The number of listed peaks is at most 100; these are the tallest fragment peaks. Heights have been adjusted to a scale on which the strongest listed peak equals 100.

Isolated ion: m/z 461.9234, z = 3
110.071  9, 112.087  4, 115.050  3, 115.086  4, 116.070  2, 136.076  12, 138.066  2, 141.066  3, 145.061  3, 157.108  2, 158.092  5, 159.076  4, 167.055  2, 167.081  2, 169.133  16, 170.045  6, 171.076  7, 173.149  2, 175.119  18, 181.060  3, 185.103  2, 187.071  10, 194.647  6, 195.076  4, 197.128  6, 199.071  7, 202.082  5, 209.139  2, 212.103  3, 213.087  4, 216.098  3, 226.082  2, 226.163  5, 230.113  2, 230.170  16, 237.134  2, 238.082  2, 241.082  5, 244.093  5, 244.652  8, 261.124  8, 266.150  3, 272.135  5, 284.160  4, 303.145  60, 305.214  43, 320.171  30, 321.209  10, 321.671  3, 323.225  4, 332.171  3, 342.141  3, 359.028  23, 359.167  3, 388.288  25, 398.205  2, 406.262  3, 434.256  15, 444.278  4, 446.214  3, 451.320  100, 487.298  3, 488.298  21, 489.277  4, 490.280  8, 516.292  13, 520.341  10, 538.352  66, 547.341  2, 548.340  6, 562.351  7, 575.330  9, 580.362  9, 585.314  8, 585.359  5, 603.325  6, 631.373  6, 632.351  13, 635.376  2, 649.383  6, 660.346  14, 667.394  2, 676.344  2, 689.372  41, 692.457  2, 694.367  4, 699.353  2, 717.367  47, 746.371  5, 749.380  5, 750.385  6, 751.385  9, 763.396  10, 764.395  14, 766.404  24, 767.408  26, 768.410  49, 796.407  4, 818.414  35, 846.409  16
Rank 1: YRPVSGGESK[TMTpro]
P(correct): 99%
Alternatives: none found
Mods: a TMTpro tag on K10; Elemental formula: C54[13C]7H99N15[15N]2O19; Theoretical neutral mass: 1382.7479 Da; Mass error: +0.4 ppm; Bond coverage: 7 of 9; Neutral mass: 1382.748 Da; Order taken from the database: Y1-R2, P3-V4
Identified fragments:
imm(R-NH3) 112.09
imm(Y) 136.08
internal-SGG 202.08
internal-GGE-H2O 226.08
y1++ 226.16
internal-GGE 244.09
internal-PVS-H2O 266.15
internal-PVS 284.16
b2-NH3 303.15
cleaved tag 305.21
b2 320.17
b6-H2O++ 321.67
internal-PVSGG 398.21
y1 451.32
a4 488.30
b4 516.29
y2-H2O 520.34
y2 538.35
a5 575.33
b5-H2O 585.31
b5 603.33
a6 632.35
y3-H2O 649.38
b6 660.35
y3 667.39
a7 689.37
b7-H2O 699.35
b7 717.37
a8 818.41
b8 846.41

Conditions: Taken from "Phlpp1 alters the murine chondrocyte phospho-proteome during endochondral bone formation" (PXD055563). The analysed material came from Mus musculus. Sample conditions: material: chondrocytes; extract: total protein (unenriched); fraction: 05. The enzyme used for digestion was trypsin. Instrument of acquisition: Orbitrap Fusion Lumos.